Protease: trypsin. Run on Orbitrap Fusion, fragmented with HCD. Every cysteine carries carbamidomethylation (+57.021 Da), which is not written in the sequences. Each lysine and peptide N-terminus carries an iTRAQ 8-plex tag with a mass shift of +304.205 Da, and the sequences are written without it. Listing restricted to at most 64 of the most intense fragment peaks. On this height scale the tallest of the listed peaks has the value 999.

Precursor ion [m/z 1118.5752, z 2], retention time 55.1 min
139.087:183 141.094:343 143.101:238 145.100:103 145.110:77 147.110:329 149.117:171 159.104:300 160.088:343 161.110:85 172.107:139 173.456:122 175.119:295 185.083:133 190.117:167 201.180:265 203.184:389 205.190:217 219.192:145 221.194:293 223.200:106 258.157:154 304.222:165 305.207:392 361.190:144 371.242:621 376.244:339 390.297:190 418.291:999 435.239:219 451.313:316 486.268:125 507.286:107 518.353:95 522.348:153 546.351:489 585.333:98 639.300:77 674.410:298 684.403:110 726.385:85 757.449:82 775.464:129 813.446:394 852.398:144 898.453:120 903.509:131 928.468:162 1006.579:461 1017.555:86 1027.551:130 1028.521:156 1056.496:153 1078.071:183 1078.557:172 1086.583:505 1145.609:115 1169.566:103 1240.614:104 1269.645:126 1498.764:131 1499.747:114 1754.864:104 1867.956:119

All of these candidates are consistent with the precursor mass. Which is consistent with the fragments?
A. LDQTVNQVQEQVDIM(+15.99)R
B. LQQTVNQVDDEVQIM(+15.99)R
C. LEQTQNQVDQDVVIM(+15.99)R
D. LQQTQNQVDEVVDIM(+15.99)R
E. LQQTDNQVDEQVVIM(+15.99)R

LQQTQNQVDEVVDIM(+15.99)R, choice D.

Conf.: secure, 99%
Peak annotations:
- 175.12: y1+
- 435.24: y3+
- 418.29: b1+
- 546.35: b2+
- 674.41: b3+
- 775.46: b4+
- 903.51: b5+
- 1017.56: b6+
- 1145.61: b7+
- 258.16: y2-CH4SO+
- 585.33: y5-CH4SO+
- 684.40: y6-CH4SO+
- 813.45: y7-CH4SO+
- 928.47: y8-CH4SO+
- 1754.86: y15-CH4SO+
- 757.45: b4-H2O+
- 390.30: a1+
- 518.35: a2+